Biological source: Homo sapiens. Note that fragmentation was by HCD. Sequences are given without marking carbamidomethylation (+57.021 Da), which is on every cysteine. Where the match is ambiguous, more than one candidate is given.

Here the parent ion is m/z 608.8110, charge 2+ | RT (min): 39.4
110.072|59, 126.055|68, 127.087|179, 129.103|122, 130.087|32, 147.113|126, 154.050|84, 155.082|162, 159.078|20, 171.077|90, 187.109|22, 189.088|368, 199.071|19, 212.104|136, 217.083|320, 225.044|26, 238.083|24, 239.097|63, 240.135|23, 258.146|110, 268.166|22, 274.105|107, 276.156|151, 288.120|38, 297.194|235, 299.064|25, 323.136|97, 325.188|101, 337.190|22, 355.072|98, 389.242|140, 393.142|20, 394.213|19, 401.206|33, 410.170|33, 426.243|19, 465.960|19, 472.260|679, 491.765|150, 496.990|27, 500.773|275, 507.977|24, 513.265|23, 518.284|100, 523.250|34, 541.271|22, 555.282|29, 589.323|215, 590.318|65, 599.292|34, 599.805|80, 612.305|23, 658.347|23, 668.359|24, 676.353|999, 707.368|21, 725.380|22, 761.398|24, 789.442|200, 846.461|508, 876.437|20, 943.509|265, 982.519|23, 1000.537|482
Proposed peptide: SEGPGLSAEIEK
Probability correct: 99%
PTMs: none; Calculated mass: 1215.5983 Da; Precursor error: +7.5 ppm; Backbone bonds with an ion: 10 of 11; Protein match: Protein tyrosine phosphatase domain-containing protein 1 (PTPDC1, A2A3K4); Residues: 311-322; Observed mass: 1215.607 Da
Explained peaks:
147.113: y1
276.156: y2
389.242: y3
518.284: y4
589.323: y5
676.353: y6
789.442: y7
846.461: y8
943.509: y9
472.260: y9^2+
1000.537: y10
500.773: y10^2+
217.083: b2
274.105: b3
541.271: b6
129.103: y1-H2O
130.087: y1-NH3
258.146: y2-H2O
658.347: y6-H2O
982.519: y10-H2O
491.765: y10-H2O^2+
199.071: b2-H2O
410.170: b5-H2O
523.250: b6-H2O
189.088: a2
599.805: p-H2O^2+
127.087: int. GP-CO
155.082: int. GP
159.078: int. SA
212.104: int. GPG
268.166: int. PGL
288.120: int. SAE
325.188: int. GPGL
401.206: int. LSAE
555.282: int. PGLSAE